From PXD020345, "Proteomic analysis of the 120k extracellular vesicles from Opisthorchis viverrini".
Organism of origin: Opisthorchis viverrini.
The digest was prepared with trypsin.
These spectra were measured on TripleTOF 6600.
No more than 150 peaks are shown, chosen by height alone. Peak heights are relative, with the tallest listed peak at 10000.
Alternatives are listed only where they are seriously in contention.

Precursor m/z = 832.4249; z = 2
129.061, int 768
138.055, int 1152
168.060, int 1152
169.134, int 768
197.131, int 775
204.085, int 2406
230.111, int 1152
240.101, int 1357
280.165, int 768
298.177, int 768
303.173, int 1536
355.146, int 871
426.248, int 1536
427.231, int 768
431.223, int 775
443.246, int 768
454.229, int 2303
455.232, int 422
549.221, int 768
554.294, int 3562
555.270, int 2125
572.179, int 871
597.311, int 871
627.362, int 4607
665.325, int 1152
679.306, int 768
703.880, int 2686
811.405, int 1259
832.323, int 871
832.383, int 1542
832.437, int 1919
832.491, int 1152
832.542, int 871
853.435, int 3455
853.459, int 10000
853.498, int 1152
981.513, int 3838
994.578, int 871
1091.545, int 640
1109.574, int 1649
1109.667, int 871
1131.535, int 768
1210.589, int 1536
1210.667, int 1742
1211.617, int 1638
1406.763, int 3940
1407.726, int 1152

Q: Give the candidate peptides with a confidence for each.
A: {"[+42.0106]-SQPVTQQPEPVQQR": "99%"}

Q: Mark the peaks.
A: int(PV-CO) at 169.134, int(PV) at 197.131, a(2) at 230.111, b(2)-H2O at 240.101, int(PVT-H2O) at 280.165, int(PVT) at 298.177, y(2) at 303.173, y(7) 2+ at 427.231, y(3) at 431.223, b(4) at 454.229, int(TQQP) at 455.232, int(PVTQQ) at 554.294, b(5) at 555.270, y(10)-NH3 2+ at 597.311, y(5) at 627.362, b(6)-H2O at 665.325, y(12) 2+ at 703.880, b(7) at 811.405, precursor 2+ at 832.437, y(7) at 853.459, y(8) at 981.513, y(9)-H2O at 1091.545, y(9) at 1109.574, y(10) at 1210.589, y(12) at 1406.763

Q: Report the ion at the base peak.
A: m/z 853.459 represents y(7), namely the last 7 residues (PEPVQQR), charge 1+.

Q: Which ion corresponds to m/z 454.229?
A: At m/z 454.229: b(4), corresponding to the first 4 residues (SQPV), charge 1+.

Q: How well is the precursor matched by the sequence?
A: From the calculated m/z, 832.4236, an error of +1.6 ppm follows.

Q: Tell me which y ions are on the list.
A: y2, y3, y5, y7, y8, y9, y10 and y12.